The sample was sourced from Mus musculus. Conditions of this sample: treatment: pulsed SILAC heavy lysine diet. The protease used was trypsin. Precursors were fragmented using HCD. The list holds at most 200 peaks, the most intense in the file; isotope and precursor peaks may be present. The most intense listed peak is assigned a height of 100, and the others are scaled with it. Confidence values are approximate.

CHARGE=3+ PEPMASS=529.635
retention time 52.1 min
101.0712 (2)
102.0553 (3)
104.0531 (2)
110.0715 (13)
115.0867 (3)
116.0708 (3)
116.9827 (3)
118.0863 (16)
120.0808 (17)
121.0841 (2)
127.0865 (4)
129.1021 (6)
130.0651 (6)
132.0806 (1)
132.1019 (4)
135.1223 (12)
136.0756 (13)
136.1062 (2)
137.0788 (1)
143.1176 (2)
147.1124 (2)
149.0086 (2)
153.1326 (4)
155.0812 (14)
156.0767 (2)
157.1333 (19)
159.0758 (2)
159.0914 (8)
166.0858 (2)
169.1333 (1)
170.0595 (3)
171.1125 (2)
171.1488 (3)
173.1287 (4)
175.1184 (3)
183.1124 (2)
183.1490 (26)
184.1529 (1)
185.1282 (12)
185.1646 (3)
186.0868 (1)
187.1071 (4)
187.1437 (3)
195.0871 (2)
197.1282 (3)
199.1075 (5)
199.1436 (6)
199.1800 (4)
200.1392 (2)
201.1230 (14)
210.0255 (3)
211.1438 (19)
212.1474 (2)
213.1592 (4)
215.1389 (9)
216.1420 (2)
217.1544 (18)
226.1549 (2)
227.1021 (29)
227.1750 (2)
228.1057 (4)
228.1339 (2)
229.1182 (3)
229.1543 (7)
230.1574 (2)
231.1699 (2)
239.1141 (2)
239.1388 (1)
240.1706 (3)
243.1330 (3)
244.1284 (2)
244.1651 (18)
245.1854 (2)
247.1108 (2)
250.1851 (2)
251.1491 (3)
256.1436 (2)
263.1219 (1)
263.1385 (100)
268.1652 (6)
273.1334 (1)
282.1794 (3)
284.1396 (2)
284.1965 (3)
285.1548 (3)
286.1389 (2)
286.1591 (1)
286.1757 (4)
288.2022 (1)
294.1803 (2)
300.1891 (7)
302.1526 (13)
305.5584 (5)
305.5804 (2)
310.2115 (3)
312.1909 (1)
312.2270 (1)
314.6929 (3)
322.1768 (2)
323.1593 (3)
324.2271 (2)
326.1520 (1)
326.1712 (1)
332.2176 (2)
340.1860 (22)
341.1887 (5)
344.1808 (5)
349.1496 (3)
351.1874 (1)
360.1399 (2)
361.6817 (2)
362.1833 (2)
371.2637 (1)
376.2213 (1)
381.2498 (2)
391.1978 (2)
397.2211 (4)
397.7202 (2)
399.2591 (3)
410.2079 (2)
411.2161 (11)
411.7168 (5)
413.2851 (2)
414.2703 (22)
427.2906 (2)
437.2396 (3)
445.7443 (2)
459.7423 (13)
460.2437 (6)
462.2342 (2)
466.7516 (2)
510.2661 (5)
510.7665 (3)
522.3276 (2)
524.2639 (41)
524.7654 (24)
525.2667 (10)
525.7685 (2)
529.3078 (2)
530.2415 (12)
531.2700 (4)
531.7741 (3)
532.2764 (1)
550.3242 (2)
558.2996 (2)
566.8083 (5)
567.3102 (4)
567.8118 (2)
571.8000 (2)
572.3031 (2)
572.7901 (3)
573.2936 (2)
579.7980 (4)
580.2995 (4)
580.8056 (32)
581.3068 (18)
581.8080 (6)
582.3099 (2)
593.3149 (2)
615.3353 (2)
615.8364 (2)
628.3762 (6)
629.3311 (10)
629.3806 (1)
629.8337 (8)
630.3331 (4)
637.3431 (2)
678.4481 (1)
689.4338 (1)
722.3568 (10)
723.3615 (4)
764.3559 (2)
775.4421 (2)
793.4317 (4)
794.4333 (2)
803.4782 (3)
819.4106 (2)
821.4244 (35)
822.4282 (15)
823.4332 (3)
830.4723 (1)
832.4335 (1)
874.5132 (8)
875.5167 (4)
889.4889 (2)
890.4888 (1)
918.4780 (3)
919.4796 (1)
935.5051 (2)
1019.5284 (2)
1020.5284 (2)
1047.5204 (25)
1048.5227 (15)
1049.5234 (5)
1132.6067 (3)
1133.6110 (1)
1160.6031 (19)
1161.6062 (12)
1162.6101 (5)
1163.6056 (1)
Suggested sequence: GHRIEEVPELPLVV (prob. 99%)
Intensity explained: 41%
Bond coverage: 11 of 13
Species: Mus musculus
Neutral mass: 1585.883 Da
Order not fixed by the main ion series: G1-H2, I4-E5
Peak identities:
mz,ion
102.06,imm E
110.07,imm H
118.09,y1
195.09,b2
199.14,y2-H2O
217.15,y2
310.21,internal-PLV
312.23,y3-H2O
322.18,internal-PEL-H2O
324.23,internal-LPL
326.17,internal-EVP
340.19,internal-PEL
341.19,internal-PEL 13C
351.19,b3
361.68,b6(2+)
362.18,b6(2+) 13C
411.22,b7(2+)
411.72,b7(2+) 13C
427.29,y4
437.24,internal-PELP
459.74,b8(2+)
460.24,b8(2+) 13C
524.26,b9(2+)
524.77,b9(2+) 13C
525.27,b9(2+) 13C2
525.77,b9(2+) 13C3
550.32,internal-PELPL
571.80,b10-H2O(2+)
572.30,b10-H2O(2+) 13C
580.81,b10(2+)
581.31,b10(2+) 13C
581.81,b10(2+) 13C2
582.31,b10(2+) 13C3
593.31,b5
629.33,b11(2+)
629.83,b11(2+) 13C
630.33,b11(2+) 13C2
722.36,b6
723.36,b6 13C
793.43,a7
794.43,a7 13C
821.42,b7
822.43,b7 13C
823.43,b7 13C2
890.49,a8
918.48,b8
919.48,b8 13C
1019.53,a9
1020.53,a9 13C
1047.52,b9
1048.52,b9 13C
1049.52,b9 13C2
1132.61,a10
1133.61,a10 13C
1160.60,b10
1161.61,b10 13C
1162.61,b10 13C2
1163.61,b10 13C3